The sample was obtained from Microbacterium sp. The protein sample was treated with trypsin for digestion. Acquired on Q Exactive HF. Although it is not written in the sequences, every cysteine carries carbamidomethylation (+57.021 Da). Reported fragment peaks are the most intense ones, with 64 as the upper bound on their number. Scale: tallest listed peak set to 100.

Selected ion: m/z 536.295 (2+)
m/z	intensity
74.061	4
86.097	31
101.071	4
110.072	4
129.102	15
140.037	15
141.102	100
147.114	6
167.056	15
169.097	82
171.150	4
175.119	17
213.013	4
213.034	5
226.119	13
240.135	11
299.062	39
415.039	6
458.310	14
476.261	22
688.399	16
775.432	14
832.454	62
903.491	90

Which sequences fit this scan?
APAGSTEGILR
Confidence in the match: 99%

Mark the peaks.
y(1): 175.119
y(4): 458.310
y(6): 688.399
y(7): 775.432
y(8): 832.454
y(9): 903.491
b(2): 169.097
b(3): 240.135
a(2): 141.102
internal-PAG: 226.119
Imm-T: 74.061
Imm-L/I: 86.097

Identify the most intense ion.
For m/z 141.102, the assignment is a(2): the first 2 residues (AP), charge 1+, minus CO.

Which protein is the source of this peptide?
Uncharacterized protein (NMQ05_15635, A0ACD4B4L3, Microbacterium maritypicum), residues 329 to 339; number of other genes with the same peptide: 3.

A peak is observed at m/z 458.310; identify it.
Identity of m/z 458.310: y(4) - the last 4 residues (GILR), charge 1+.